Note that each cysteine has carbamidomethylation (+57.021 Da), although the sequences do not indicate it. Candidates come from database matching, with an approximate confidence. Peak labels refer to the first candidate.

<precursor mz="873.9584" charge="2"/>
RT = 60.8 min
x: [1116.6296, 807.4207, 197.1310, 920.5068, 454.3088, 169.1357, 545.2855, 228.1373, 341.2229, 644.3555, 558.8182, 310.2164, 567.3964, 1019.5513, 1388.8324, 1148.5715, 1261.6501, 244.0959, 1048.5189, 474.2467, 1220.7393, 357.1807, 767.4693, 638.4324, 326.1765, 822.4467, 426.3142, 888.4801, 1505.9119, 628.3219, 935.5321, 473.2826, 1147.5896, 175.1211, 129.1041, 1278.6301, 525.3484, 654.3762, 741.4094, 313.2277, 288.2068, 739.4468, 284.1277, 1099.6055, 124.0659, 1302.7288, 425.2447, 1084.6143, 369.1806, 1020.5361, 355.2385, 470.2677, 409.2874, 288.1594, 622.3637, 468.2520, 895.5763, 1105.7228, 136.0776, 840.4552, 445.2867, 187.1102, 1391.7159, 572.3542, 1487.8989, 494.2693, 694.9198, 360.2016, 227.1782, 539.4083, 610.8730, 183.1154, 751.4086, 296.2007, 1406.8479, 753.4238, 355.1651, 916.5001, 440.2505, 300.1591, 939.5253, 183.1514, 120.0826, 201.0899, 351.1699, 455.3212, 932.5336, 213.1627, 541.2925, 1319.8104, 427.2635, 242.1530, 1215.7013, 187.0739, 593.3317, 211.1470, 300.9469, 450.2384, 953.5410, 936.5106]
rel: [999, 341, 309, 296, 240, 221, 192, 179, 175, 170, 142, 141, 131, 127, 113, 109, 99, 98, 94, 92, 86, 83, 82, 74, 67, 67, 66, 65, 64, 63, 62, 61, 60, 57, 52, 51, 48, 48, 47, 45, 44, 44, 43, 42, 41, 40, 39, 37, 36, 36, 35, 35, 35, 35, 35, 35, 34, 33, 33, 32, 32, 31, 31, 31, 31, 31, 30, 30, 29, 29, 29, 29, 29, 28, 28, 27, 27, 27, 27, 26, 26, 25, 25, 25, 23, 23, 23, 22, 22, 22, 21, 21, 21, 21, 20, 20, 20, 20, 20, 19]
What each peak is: y1 +R at 175.1211 | y5 at 541.2925 | y6 +S at 628.3219 | y7 +I at 741.4094 | y8 +F at 888.4801 | y10 +EM at 1148.5715 | y11 +L at 1261.6501 | b2 +EG at 187.0739 | b3 +L at 300.1591 | b4-H2O at 369.1806 | b5-H2O at 468.2520 | imm(F) at 120.0826
Call: EGLSVLEMFISTHGAR - 90%
Elemental formula: C76H123N21O24S
Theoretical neutral mass: 1745.8771 Da
Share of listed intensity explained: 8%
Bond coverage: 9 of 15
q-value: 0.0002
Precursor neutral mass: 1745.902 Da
Stretches of unproven order: E1-G2, S4-V5, E7-M8, T12-A15

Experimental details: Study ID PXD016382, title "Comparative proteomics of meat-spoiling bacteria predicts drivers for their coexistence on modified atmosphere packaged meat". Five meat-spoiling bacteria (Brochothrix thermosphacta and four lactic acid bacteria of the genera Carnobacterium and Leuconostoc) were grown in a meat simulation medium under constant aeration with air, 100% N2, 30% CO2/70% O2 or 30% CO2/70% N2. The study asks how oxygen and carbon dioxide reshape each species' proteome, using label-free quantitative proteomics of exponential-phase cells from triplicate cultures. The sample: material: bacterial cells; medium: meat simulation medium; time: exponential growth phase. Cleavage enzyme: trypsin. MS instrument: Q Exactive HF-X | fragmentation: HCD.